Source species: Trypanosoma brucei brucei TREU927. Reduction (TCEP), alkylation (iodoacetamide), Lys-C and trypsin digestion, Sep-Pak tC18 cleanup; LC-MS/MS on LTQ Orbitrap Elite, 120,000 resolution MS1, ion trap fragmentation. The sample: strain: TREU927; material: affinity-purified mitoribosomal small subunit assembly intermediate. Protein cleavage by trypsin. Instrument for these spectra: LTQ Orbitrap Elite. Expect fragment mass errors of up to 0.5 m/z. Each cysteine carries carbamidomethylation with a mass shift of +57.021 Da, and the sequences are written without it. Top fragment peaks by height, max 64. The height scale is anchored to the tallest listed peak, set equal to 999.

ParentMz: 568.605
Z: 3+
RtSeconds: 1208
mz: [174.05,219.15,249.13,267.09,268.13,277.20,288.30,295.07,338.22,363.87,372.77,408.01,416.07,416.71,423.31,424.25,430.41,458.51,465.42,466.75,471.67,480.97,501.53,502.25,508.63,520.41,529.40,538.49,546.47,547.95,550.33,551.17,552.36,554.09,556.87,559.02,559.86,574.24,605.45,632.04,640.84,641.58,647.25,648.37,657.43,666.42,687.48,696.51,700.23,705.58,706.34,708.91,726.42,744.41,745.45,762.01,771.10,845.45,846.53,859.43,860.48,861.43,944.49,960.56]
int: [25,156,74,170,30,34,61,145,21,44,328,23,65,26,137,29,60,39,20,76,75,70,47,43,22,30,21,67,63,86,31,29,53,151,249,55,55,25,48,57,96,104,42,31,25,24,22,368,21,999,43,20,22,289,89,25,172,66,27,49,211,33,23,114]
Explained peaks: 288.30 y2 +LR, 647.25 y5 +TEE, 744.41 y6 +P, 372.77 y6++, 845.45 y7 +T, 423.31 y7++, 944.49 y8 +V, 605.45 y11++ +GHA, 640.84 y12++ +A, 705.58 y13++ +E, 771.10 y14++ +M, 295.07 b2 +YM, 552.36 b5 +EAG, 859.43 b8 +HAV, 430.41 b8++, 960.56 b9 +T, 708.91 b13++, 726.42 y6-H2O, 696.51 y13-H2O++, 267.09 a2, 745.45 y6 13C, 846.53 y7 13C
Ranked matches:
1. YMEAGHAVTPTEELR (prob. 0.99)
Chemical formula: C73H114N20O25S; Bonds covered: 10 of 14; Organism: Trypanosoma brucei; Observed mass: 1702.793 Da